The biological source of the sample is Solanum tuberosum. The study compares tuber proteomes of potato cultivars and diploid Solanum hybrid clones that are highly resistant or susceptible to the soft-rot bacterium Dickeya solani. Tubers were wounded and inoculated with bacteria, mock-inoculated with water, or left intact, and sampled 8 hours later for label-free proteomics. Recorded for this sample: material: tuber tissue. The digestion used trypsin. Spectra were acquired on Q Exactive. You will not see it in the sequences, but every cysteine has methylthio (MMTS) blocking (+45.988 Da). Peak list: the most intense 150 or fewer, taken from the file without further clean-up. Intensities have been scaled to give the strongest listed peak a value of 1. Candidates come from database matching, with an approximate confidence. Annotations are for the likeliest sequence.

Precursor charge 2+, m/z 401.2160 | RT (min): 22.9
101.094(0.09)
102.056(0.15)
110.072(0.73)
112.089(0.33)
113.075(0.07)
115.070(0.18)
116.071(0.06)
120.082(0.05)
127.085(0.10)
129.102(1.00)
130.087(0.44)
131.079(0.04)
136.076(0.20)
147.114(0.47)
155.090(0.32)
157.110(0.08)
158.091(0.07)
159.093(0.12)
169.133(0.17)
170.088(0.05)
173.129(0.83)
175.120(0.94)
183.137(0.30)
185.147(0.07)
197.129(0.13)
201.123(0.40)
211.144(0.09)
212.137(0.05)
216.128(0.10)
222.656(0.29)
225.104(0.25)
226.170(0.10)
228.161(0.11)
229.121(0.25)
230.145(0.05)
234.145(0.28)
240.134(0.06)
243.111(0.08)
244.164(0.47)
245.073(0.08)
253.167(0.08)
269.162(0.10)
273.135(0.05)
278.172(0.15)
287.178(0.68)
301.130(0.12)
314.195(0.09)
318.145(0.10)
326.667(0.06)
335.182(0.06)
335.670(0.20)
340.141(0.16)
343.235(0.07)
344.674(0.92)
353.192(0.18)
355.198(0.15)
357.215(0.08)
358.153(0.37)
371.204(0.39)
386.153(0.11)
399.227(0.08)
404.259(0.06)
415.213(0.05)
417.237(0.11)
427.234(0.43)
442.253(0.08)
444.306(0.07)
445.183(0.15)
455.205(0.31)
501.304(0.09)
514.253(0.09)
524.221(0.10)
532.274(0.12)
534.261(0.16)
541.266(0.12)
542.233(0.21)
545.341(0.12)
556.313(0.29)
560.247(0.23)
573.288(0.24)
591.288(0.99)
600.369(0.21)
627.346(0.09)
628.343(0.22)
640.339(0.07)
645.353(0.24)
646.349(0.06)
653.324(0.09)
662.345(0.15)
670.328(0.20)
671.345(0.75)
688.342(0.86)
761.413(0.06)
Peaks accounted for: 110.07 (Imm-H); 129.10 (y1-H2O); 130.09 (y1-NH3); 136.08 (Imm-Y); 147.11 (y1); 211.14 (b2); 234.15 (y2); 318.15 (int PGY); 335.67 (y6-H2O++); 344.67 (y6++); 353.19 (y3-H2O); 358.15 (int GYH); 371.20 (y3); 445.18 (int GYHS); 455.21 (int PGYH); 534.26 (y4); 542.23 (int PGYHS); 591.29 (y5); 670.33 (y6-H2O); 688.34 (y6)
Possible peptides:
1. LPGYHSK (99%)
Mods: none
Formula: C37H56N10O10
Calculated monoisotopic mass: 800.4181 Da
Explained intensity: 39%